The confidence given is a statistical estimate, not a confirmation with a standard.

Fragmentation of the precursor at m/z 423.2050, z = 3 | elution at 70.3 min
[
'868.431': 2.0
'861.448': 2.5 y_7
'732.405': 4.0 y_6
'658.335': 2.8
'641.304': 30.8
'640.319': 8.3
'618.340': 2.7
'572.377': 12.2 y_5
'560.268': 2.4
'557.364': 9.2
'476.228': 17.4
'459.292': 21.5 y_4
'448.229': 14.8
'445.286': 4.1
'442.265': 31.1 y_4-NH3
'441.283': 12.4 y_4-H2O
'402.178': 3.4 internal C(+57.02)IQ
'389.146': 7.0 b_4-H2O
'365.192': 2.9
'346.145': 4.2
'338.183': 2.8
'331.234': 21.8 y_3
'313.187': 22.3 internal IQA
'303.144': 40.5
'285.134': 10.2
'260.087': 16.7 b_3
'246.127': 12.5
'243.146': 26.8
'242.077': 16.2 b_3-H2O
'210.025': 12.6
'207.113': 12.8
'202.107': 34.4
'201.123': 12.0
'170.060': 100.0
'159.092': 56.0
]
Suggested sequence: DGSFEC(+57.02)IQAIK, 99%
Mods: carbamidomethylation on C6
Calculated monoisotopic mass: 1266.5914 Da
Mass error: +1.4 ppm
Intensity explained: 29%
Neutral mass: 1266.593 Da
Order not shown by the fragments: D1-S3, A9-K11

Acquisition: Species sampled: Salmo salar. The sample: material: blood plasma. Digestion protease: trypsin. Instrument for these spectra: Q Exactive.